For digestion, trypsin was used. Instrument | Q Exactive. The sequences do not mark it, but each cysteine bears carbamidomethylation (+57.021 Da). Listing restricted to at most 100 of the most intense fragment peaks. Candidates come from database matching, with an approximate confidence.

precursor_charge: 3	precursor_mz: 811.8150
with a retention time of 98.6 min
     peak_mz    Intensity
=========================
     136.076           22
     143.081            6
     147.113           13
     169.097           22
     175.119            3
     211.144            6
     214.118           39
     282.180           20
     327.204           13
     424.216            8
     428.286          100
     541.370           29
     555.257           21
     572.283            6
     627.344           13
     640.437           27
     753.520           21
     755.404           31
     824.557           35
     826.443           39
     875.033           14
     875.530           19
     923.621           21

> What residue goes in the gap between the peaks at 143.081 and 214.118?
Gap of 71.037 observed, consistent with residue mass 71.037 for alanine (A).

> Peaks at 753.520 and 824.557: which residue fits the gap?
gap=71.037; residue=alanine (A); residue mass=71.037

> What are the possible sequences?
#1 AAALNMIPTKTGAAQAVALVLPALK | very high, 99%

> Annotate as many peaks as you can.
147.113 [y_1] | 428.286 [y_4] | 541.370 [y_5] | 640.437 [y_6] | 753.520 [y_7] | 824.557 [y_8] | 923.621 [y_9] | 875.033 [y_18 2+] | 143.081 [b_2] | 214.118 [b_3] | 327.204 [b_4] | 572.283 [b_6] | 424.216 [b_5-NH3] | 555.257 [b_6-NH3] | 169.097 [int PA] | 211.144 [int IP] | 282.180 [int LPA] | 875.530 [y_18 2+ iso1]

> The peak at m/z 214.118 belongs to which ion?
Ion: b_3. m/z: 214.118. Corresponds to the first 3 residues (AAA), charge 1+.

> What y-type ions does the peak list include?
y1, y4, y5, y6, y7, y8, y9 and y18.

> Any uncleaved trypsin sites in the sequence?
Cleavage was missed after K10, for a total of 1.